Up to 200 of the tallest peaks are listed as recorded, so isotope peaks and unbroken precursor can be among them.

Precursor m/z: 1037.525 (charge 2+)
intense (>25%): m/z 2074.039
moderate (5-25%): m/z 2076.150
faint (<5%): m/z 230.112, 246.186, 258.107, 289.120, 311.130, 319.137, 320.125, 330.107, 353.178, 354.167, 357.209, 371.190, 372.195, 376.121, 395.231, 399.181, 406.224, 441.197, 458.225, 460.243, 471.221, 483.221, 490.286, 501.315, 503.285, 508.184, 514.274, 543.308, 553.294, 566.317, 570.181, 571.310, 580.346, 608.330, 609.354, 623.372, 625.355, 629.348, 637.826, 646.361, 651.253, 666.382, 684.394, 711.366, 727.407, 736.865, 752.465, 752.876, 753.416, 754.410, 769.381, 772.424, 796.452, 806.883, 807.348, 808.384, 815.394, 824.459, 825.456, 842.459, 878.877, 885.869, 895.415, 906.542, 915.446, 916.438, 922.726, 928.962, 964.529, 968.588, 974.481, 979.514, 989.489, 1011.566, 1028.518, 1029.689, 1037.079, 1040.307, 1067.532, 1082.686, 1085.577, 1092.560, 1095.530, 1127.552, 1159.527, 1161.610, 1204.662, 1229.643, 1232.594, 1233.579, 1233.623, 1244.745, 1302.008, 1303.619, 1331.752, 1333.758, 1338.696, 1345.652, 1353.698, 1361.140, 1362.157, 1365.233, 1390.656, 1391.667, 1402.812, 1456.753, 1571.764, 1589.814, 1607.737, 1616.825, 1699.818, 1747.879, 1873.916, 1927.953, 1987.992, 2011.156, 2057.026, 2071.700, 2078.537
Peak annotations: y2+ +VK = 246.19, y5+ +GAE = 503.29, y7+ +SW(+31.99) = 808.38, y8+ +S = 895.42, y10+ +SL = 1095.53, y11+ +H = 1232.59, y12+ +A = 1303.62, y13+ +S = 1390.66, y15+ +LL = 1616.83, y17+ +QE = 1873.92, b4+ = 458.23, b5+ +L = 571.31, b6+ +L = 684.39, b8+ +SA = 842.46, b9+ +H = 979.51, b13+ = 1353.70, b14+ +W(+31.99) = 1571.76, b16+ +GA = 1699.82, b18+ +EV = 1927.95, y3-H2O+ = 357.21, y17-NH3++ = 928.96, b4-NH3+ = 441.20, b5-H2O+ = 553.29, b6-H2O+ = 666.38, b7-H2O+ = 753.42, b7-NH3+ = 754.41, b8-H2O+ = 824.46, b11-H2O+ = 1161.61, precursor-H2O++ = 1028.52, precursor+ = 2074.04, y13+ 13C = 1391.67
Assignment: SLQELLSAHSLSSW(+31.99)GAEVK
Probability correct: 40%
Could also be: -
Precursor neutral mass: 2073.035 Da

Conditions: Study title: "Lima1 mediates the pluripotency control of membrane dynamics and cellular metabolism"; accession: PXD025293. The material is from Mus musculus. Conditions of this sample: treatment: proximity-dependent biotinylation of Lima1 interactors; extract: anti-biotin antibody enrichment of biotinylated peptides. The protease used was trypsin. The instrument was timsTOF Pro. The software merged each recognised isotope cluster into one peak at charge 1.